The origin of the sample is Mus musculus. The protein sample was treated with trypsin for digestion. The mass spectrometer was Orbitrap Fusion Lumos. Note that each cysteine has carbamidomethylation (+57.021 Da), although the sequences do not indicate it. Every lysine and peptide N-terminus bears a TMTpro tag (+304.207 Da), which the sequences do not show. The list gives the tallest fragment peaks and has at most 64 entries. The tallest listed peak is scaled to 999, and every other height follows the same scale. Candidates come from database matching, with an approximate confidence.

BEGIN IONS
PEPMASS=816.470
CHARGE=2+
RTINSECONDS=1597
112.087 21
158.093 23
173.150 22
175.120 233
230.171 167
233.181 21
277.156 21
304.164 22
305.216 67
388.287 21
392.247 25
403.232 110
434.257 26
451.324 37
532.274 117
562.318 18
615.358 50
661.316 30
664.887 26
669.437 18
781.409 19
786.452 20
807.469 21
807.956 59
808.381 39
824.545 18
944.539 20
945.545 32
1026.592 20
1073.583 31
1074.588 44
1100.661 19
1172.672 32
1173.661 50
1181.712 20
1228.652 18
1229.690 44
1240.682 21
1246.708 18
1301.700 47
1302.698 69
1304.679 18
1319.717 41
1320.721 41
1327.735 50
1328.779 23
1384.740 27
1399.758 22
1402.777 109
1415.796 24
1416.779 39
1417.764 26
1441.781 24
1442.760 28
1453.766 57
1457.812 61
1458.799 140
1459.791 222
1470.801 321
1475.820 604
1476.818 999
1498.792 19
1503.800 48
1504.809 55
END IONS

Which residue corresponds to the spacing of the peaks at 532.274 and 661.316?
The separation is 129.042, consistent with glutamate (E) at residue mass 129.043.

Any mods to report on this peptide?
No, there is none to report.

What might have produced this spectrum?
  SKFEEVER (high, 99%)

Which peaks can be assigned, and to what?
y(1) = 175.120, y(4) = 532.274, y(3) = 403.232, cleaved tag = 305.216, b(7) = 1457.812, prec-NH3^2+ = 807.956, b(5)^2+ = 615.358, b(5) = 1229.690, y(6) = 808.381, y(5) = 661.316, b(6)^2+ = 664.887, b(1) = 392.247, b(6) = 1328.779, y(1)-NH3 = 158.093, y(2) = 304.164, immonium R-NH3 = 112.087, y(7) = 1240.682, prec-H2O^2+ = 807.469, b(4) = 1100.661, b(2) = 824.545